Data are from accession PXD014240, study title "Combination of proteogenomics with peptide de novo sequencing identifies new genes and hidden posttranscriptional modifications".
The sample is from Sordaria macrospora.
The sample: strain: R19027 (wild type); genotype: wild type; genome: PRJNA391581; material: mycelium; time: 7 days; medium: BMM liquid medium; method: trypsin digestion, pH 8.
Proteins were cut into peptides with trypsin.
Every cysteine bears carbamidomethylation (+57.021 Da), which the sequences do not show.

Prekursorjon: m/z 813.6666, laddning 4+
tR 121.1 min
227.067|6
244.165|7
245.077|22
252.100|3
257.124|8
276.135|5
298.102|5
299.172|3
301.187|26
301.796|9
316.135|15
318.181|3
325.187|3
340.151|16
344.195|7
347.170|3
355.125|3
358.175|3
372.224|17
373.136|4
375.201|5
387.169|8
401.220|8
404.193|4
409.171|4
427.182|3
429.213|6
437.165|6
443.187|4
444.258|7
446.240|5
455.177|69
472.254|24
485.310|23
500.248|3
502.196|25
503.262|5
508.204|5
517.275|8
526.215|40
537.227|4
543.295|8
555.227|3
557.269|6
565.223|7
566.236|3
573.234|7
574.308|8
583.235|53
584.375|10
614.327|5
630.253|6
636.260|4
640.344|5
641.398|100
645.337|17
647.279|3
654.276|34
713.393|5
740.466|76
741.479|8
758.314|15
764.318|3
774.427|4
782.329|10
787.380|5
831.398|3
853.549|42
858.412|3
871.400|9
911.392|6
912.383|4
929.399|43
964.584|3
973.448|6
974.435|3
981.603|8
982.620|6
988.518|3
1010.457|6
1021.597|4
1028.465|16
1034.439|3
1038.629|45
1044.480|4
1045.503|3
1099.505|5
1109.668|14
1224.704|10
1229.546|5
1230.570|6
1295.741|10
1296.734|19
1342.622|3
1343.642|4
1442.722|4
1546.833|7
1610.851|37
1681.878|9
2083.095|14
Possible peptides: {"(pyro)-QVEDAGAQFVAAPVFGAPAM(ox)ADAGQLVGVLAGPK": "very strong, 99%"}
PTMs: cyclisation to pyroglutamate on the N-terminus and oxidation on M20
Formula: C146H227N37O45S
Monoisotopic mass: 3250.6332 Da
Explained intensity: 77%
Cleavages seen: 24 of 33
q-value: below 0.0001
From protein: Uncharacterized protein (SMACR_00871, A0A8S9A7H8)
Protein positions: 113-146
Precursor neutral mass: 3250.637 Da
Residues whose order the peaks leave open: Q1-E3, A12-G16, P18-M20, P33-K34
Marked peaks:
244.165	y2
301.187	y3
372.224	y4
485.310	y5
584.375	y6
641.398	y7
740.466	y8
853.549	y9
981.603	y10
1038.629	y11
1109.668	y12
1224.704	y13
1295.741	y14
1610.851	y17
1681.878	y18
340.151	b3
455.177	b4
526.215	b5
583.235	b6
654.276	b7
782.329	b8
929.399	b9
1028.465	b10
1099.505	b11
964.584	y10-NH3
1021.597	y11-NH3
437.165	b4-H2O
508.204	b5-H2O
565.223	b6-H2O
636.260	b7-H2O
764.318	b8-H2O
911.392	b9-H2O
1010.457	b10-H2O
427.182	a4
227.067	internal ED-H2O
245.077	internal ED
257.124	internal GAQ
276.135	internal QF
299.172	internal GQL
316.135	internal PAM(ox)
318.181	internal FVA
344.195	internal PVF
347.170	internal AQF
373.136	internal EDAG
375.201	internal QFV
387.169	internal APAM(ox)
401.220	internal PVFG
404.193	internal GAQF
446.240	internal AQFV
472.254	internal PVFGA
502.196	internal PAM(ox)AD
573.234	internal PAM(ox)ADA